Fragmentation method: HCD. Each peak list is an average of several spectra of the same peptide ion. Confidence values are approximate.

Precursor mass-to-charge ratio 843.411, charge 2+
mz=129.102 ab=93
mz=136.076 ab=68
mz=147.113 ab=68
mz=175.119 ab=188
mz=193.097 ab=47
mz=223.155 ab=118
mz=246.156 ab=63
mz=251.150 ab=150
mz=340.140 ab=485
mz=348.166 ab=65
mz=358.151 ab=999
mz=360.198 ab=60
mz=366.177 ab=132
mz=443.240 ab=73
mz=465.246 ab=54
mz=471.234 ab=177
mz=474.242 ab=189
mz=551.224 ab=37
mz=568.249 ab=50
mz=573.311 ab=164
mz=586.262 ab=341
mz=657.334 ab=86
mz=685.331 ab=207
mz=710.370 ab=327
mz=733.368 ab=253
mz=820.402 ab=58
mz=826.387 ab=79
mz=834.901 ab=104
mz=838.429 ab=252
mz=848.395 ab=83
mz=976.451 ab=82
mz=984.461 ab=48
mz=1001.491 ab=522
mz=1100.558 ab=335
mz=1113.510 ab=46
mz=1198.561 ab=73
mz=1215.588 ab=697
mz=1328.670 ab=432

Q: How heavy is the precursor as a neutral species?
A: 1684.807 Da, calculated as (m/z − 1.00728) × 2.

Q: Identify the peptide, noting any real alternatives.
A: GYHLDVYQHVNNAR
Estimated confidence: very strong

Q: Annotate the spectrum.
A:
immonium Y 136.076
y1 175.119
a2 193.097
int. HL-28 223.155
y2 246.156
int. HL 251.150
b3-18 340.140
b3 358.151
y3 360.198
int. HLD 366.177
a4 443.240
int. HLDV 465.246
b4 471.234
y4 474.242
b5-18 568.249
y5 573.311
b5 586.262
a6 657.334
b6 685.331
y6 710.370
y12^2 733.368
a7 820.402
parent-17^2 834.901
y7 838.429
b7 848.395
b8 976.451
y8-17 984.461
y8 1001.491
y9 1100.558
b9 1113.510
y10-17 1198.561
y10 1215.588
y11 1328.670

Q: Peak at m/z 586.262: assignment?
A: At m/z 586.262 the ion is b5, which denotes the first 5 residues (GYHLD), charge 1+.

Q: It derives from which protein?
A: Long-chain acyl-CoA thioesterase FadM (fadM, P77712), residues 9 to 22.

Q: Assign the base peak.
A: m/z 358.151 is b3: the first 3 residues (GYH), charge 1+.